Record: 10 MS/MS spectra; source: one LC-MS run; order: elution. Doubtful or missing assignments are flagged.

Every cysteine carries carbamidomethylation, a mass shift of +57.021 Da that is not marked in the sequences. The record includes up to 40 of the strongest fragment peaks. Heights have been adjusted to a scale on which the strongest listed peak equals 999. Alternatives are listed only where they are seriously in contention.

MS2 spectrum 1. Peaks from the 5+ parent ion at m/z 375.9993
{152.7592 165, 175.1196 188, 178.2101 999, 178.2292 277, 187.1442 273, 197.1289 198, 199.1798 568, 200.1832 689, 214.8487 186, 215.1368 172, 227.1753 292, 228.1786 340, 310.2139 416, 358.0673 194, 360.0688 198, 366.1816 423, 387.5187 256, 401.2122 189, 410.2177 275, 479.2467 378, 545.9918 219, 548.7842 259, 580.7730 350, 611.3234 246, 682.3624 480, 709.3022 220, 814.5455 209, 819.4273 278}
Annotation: 175.12 y1, 611.32 y5, 682.36 y6, 819.43 y7, 410.22 y7++, 580.77 y10++, 387.52 y10+++, 215.14 b2, 479.25 b14+++, 401.21 y7-H2O++, 197.13 b2-H2O, 310.21 b3-H2O, 187.14 a2
Likeliest peptide: LTLAFGIGM[+15.9949]HHAGLHER
Reliability: fairly high, 90%
Modifications: oxidation on M9
Formula: C83H130N26O22S
Error: +1.5 ppm
Intensity explained: 41%

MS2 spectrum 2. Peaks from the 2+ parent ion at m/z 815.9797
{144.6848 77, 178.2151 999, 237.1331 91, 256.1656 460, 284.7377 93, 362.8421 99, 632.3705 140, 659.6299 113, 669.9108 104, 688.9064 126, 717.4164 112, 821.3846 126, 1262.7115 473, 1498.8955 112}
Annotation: 717.42 y5, 1262.71 y10, 256.17 b3
Likeliest peptide: AAILPTSIFLTNK[+114.0429]K
Reliability: low, 55%
Runners-up: anything else (low, 45%)

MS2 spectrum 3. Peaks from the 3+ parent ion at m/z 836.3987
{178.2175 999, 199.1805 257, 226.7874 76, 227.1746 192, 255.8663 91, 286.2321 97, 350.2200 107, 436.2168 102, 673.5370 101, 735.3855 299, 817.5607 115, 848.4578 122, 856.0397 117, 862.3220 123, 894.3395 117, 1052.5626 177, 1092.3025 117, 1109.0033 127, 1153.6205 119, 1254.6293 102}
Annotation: 436.22 y4, 735.39 y6, 848.46 y7, 1052.56 y9, 1153.62 y10, 1254.63 y11, 227.17 b2, 199.18 a2
Likeliest peptide: LLAEM[+15.9949]DSQFDSTTGFLGK[+114.0429]TMGK
Reliability: fairly high, 90%
Modifications: oxidation on M5 and a diglycine remnant of ubiquitin on K18
Formula: C107H171N27O38S2
Error: +0.9 ppm
Intensity explained: 39%

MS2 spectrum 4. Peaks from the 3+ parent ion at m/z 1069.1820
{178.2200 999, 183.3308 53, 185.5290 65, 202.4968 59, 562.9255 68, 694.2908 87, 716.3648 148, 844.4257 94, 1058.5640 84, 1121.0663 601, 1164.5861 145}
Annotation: 716.36 y5, 844.43 y6, 1058.56 y8, 1121.07 y20++, 1164.59 y21++
Likeliest peptide: NASGQSWFSPPASPFGQSSVQTIQPK[+114.0429]RDS
Reliability: low, 60%
Runners-up: anything else (low, 40%)

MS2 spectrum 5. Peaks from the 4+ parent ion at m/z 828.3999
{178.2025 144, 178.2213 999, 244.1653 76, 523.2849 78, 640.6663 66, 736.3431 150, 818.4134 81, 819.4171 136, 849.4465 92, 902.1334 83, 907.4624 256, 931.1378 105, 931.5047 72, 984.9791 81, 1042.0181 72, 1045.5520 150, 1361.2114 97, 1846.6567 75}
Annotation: 736.34 y6, 849.45 y7, 1045.55 y9, 523.28 y9++, 818.41 y16++
Likeliest peptide: ELQNEVEK[+114.0429]QMNMSPPPGNAGPVIMSIEEK
Reliability: low, 60%
Runners-up: anything else (low, 40%)

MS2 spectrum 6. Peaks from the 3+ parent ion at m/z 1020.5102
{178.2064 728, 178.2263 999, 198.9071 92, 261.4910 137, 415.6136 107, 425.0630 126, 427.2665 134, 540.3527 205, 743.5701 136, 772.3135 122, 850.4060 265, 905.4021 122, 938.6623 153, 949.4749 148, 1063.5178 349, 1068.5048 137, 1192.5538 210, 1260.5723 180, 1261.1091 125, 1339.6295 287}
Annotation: 850.41 y7, 949.47 y8, 1063.52 y9, 1192.55 y10, 1339.63 y11, 427.27 b3, 540.35 b4
Likeliest peptide: ALK[+114.0429]LPSTGEGTQFYLFENVDNAQQFK
Reliability: fairly high, 90%
Modifications: a diglycine remnant of ubiquitin on K3
Formula: C138H207N35O44
Error: +1.7 ppm
Intensity explained: 34%

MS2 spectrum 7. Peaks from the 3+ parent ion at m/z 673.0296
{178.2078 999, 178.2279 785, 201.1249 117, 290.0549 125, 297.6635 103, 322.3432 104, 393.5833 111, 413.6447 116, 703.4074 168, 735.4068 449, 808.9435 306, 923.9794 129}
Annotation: 703.41 y6, 735.41 y12++, 808.94 y13++, 923.98 y15++
Likeliest peptide: GLTEFPADLQK[+114.0429]LTSNLR
Reliability: fairly high, 90%
Modifications: a diglycine remnant of ubiquitin on K11
Formula: C88H145N25O29
Error: +1.5 ppm
Intensity explained: 30%

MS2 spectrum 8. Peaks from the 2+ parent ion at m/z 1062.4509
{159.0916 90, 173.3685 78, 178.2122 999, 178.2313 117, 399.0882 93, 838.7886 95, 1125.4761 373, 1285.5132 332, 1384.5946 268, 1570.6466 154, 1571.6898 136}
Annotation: 1125.48 y10, 1285.51 y11, 1384.59 y12, 1570.65 y13, 159.09 Imm-W
Likeliest peptide: YGWFWVCPGGGDICMYR
Reliability: fairly high, 90%
Modifications: only the fixed ones
Formula: C98H130N24O24S3
Error: +1.0 ppm
Intensity explained: 45%

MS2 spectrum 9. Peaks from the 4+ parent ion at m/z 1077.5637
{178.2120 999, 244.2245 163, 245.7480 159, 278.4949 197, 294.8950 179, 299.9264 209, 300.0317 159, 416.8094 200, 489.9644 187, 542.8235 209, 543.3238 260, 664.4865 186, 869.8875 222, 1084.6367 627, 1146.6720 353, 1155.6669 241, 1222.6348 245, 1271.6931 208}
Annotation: 1084.64 y10, 542.82 y10++, 1155.67 y11, 1222.63 b11, 543.32 y10++ 13C
Likeliest peptide: FSGFTQK[+114.0429]LAGAWASEAYSPQGLKPVVSTEAPPIIFATPTK
Reliability: low, 45%
Runners-up: FSGFTQKLAGAWASEAYSPQGLK[+114.0429]PVVSTEAPPIIFATPTK (very low, 15%); anything else (low, 40%)

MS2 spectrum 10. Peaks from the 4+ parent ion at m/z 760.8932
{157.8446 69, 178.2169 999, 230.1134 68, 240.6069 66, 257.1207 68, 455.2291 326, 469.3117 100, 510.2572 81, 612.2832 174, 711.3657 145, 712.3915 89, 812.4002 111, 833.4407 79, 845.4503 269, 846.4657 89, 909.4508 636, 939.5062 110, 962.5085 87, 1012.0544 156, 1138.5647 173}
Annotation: 612.28 y5, 812.40 y7, 909.45 y8, 455.23 y8++, 1138.56 y10, 845.45 y8-CH4SO, 510.26 y9-H2O++, 939.51 b7-H2O, 230.11 internal-TQ, 469.31 internal-LK[+114.0429]L
Likeliest peptide: EMLK[+114.0429]LLDFGSLSNLQVTQPTVGM[+15.9949]NFK
Reliability: low, 60%
Runners-up: anything else (low, 40%)

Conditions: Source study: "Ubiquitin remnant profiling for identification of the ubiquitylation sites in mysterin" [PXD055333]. The sample is from Homo sapiens. The study maps ubiquitylation sites in the ubiquitin ligase mysterin by ubiquitin remnant (K-ε-GG) profiling. HEK293T cells transiently expressed FLAG-tagged wild-type mysterin or its RING finger, RZ finger, ATPase, or combined mutants, or an empty mock control, each in duplicate. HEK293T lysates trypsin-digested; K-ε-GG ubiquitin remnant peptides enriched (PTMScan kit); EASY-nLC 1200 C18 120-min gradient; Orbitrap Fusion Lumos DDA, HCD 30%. Conditions of this sample: strain: HEK293T; material: cells; extract: K-ε-GG ubiquitin remnant peptide enrichment. Proteins were subjected to digestion with trypsin. Fragmentation: HCD; instrument: Orbitrap Fusion Lumos.